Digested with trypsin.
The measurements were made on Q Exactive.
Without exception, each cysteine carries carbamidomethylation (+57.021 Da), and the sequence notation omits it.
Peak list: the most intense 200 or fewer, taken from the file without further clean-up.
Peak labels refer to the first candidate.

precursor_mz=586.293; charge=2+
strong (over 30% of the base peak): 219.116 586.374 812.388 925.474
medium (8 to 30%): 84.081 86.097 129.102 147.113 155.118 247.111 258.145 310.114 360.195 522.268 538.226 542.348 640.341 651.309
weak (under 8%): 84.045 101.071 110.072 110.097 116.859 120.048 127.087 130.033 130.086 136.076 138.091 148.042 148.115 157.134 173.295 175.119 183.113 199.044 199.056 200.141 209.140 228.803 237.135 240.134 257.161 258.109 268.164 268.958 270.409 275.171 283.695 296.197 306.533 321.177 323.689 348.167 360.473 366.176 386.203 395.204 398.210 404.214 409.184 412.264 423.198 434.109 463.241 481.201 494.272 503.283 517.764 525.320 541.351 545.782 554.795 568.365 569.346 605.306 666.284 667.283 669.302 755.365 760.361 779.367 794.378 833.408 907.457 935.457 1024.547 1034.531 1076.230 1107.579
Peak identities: 147.113 (y1); 275.171 (y2); 404.214 (y3); 503.283 (y4); 640.341 (y5); 755.365 (y6); 812.388 (y7); 925.474 (y8); 463.241 (y8^2); 1024.547 (y9); 247.111 (b2); 360.195 (b3); 669.302 (b6); 129.102 (y1-H2O); 130.086 (y1-NH3); 257.161 (y2-H2O); 258.145 (y2-NH3); 386.203 (y3-H2O); 794.378 (y7-H2O); 907.457 (y8-H2O); 183.113 (b2-CH4SO); 296.197 (b3-CH4SO); 605.306 (b6-CH4SO); 120.048 (a1); 219.116 (a2); 209.140 (int(HV-CO)); 237.135 (int(HV)); 258.109 (int(EQ)); 310.114 (int(GDH)); 348.167 (int(HVE-H2O)); 366.176 (int(HVE)); 409.184 (int(GDHV)); 423.198 (int(LGDH)); 481.201 (int(DHVE)); 84.045 (Imm-E-H2O); 84.081 (Imm-K-NH3); 86.097 (Imm-L/I); 101.071 (Imm-Q); 110.072 (Imm-H); 148.115 (y1 M+1)
Sequences that fit:
- M[Oxidation]VLGDHVEQK (firm)
Modifications: oxidation on M1
Chemical formula: C49H82N14O17S
Explained intensity: 55%
Cleavages seen: 9 of 9
Observed mass: 1170.571 Da